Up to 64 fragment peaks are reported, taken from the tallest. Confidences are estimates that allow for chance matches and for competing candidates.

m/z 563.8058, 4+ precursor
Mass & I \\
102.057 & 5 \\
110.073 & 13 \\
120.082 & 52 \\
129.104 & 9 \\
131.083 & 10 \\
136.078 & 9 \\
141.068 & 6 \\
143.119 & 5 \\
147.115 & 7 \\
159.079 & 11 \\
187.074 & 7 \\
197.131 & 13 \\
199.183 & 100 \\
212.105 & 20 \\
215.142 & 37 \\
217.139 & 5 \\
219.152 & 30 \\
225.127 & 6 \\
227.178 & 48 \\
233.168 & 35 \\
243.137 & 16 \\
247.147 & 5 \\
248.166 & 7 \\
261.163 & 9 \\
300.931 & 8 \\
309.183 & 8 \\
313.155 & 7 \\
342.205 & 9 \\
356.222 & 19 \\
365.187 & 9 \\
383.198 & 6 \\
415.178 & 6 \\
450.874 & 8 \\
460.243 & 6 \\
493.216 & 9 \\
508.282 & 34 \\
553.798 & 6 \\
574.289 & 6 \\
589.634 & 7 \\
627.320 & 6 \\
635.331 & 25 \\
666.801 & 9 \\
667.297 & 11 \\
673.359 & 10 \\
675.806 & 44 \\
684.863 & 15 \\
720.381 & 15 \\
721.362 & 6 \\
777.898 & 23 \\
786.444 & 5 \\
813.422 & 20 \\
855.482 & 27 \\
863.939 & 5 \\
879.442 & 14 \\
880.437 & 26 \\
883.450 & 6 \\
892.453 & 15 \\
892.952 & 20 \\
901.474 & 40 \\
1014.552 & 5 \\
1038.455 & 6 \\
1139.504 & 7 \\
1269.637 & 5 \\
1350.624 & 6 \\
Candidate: LLEIGTADAVYNHPLHPYTK [0.99]
Modifications: none
Molecular formula: C104H158N26O30
Mass error: +13.5 ppm
Matched intensity: 54%
Bond coverage: 14 of 19
Residues the ladder does not order: N12-H13, P14-H16, P17-Y18
Peak identities:
199.183 a2
227.178 b2
215.142 int(LE-CO)
508.282 y4
855.482 y7
635.331 y10++
777.898 y13++
813.422 y14++
892.952 y16++ M+1
356.222 b3
243.137 int(LE)
892.453 y16++
684.863 y11++
720.381 y12++
110.073 immonium H
159.079 int(GT)
131.083 int(GT-CO)
136.078 immonium Y
129.104 y1-H2O
147.115 y1
187.074 int(AD)
248.166 y2
415.178 int(YNH)
553.798 y9++
225.127 int(LE-H2O)
883.450 y16-H2O++
141.068 int(GT-H2O)
863.939 y15++
102.057 immonium E
Probable second peptide in the scan: LIDIVNPTDK, 2+, precursor 564.33. Ions: b3 342.205, y4 460.243, y5 574.289, y6 673.359, y7 786.444, y8 901.474, y9 1014.552

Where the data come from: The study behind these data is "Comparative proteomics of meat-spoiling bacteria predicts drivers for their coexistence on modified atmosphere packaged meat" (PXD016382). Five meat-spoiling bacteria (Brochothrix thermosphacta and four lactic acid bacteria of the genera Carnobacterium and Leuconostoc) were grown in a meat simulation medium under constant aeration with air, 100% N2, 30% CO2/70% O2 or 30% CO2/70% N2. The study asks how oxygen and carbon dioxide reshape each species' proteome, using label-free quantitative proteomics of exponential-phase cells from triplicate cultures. Experimental condition: material: bacterial cells; medium: meat simulation medium; time: exponential growth phase. Protease: trypsin. Acquisition details: instrument Q Exactive HF-X, fragmentation HCD.